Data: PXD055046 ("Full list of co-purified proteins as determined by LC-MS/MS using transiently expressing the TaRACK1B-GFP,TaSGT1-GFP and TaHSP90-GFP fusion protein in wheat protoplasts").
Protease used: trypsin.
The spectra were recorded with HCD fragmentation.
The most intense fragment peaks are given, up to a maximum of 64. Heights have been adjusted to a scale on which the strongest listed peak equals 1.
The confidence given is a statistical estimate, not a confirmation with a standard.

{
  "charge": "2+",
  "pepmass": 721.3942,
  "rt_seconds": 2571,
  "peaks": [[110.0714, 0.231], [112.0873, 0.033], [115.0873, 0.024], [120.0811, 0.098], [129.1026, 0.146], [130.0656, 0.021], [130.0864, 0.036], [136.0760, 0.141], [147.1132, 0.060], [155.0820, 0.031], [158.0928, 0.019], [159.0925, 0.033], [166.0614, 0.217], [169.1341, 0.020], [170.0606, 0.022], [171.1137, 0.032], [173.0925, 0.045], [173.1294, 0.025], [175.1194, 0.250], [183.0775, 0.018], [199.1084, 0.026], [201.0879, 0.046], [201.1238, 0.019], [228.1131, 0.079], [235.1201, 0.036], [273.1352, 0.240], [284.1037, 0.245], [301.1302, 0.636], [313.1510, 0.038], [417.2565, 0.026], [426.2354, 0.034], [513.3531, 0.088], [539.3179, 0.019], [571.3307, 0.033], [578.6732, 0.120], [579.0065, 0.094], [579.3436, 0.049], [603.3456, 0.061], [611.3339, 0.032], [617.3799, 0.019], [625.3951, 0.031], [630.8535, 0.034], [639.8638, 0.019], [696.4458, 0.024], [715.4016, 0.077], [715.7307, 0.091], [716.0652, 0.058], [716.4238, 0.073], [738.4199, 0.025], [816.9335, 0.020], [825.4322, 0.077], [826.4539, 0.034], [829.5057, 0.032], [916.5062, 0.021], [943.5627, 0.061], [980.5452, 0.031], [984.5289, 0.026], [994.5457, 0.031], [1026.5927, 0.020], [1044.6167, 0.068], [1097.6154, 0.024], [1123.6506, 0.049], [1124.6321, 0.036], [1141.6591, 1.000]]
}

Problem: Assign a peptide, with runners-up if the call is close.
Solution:
  YHPTNLLSVIER (0.98)

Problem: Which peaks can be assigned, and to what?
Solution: 175.12 y1, 603.35 y5, 716.42 y6, 829.51 y7, 943.56 y8, 1044.62 y9, 1141.66 y10, 571.33 y10++, 639.86 y11++, 301.13 b2, 158.09 y1-NH3, 1026.59 y9-H2O, 1123.65 y10-H2O, 1124.63 y10-NH3, 630.85 y11-H2O++, 273.14 a2, 171.11 internal-PT-CO, 173.13 internal-LS-CO, 199.11 internal-PT, 201.12 internal-LS, 235.12 internal-HP, 313.15 internal-PTN, 426.24 internal-PTNL, 539.32 internal-PTNLL, 110.07 imm. H, 112.09 imm. R-NH3, 136.08 imm. Y

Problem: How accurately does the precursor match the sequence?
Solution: The calculated m/z is 721.3935, so the error is +0.9 ppm.

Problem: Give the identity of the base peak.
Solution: It is y10 at m/z 1141.6591: the last 10 residues (PTNLLSVIER), charge 1+.